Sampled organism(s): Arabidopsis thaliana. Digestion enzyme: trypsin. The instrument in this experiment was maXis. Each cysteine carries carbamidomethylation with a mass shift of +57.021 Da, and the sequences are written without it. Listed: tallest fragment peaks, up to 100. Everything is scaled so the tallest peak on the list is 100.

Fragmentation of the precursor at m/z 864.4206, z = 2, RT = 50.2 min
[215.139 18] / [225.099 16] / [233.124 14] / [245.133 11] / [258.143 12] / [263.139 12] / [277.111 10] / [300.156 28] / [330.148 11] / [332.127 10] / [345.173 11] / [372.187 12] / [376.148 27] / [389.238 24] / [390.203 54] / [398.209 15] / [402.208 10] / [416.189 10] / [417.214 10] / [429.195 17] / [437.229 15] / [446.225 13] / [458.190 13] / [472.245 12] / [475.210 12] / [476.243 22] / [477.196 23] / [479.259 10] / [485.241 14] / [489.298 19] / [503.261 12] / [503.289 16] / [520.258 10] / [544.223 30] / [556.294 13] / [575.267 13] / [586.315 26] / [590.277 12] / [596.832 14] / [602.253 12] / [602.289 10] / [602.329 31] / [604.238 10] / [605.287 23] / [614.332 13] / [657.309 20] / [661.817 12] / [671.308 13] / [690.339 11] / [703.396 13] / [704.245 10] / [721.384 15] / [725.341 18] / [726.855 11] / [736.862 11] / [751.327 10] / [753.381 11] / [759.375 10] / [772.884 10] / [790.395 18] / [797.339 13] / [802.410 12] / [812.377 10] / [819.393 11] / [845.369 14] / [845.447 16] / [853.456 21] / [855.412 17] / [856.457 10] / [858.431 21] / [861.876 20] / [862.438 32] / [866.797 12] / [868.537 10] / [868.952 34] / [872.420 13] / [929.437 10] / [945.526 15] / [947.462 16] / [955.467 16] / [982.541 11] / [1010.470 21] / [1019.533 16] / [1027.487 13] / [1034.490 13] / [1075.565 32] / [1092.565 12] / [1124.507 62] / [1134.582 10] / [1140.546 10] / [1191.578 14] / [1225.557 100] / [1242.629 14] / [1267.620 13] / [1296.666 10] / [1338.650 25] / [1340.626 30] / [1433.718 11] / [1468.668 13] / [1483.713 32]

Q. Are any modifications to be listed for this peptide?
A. Negative.

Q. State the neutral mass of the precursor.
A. 1726.827 Da, calculated as (m/z − 1.00728) × 2.

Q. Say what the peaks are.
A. y4 (489.298), y6 +MT (721.384), y8 +EC (1010.470), y9 +N (1124.507), y10 +T (1225.557), y11 +L (1338.650), b3 +ELF (390.203), b4 +L (503.289), b12 (1468.668), b3-H2O (372.187), b5-H2O (586.315), a2 (215.139), precursor-H2O 2+ (855.412)

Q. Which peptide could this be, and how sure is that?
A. ELFLTNECMTTQLK, probability 99%

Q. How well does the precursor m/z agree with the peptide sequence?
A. The m/z calculates to 864.4208, so the error is -0.2 ppm.

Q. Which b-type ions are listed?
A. b3, b4 and b12.

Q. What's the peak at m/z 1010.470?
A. The peak at m/z 1010.470 comes from y8, that is, the last 8 residues (ECMTTQLK), charge 1+.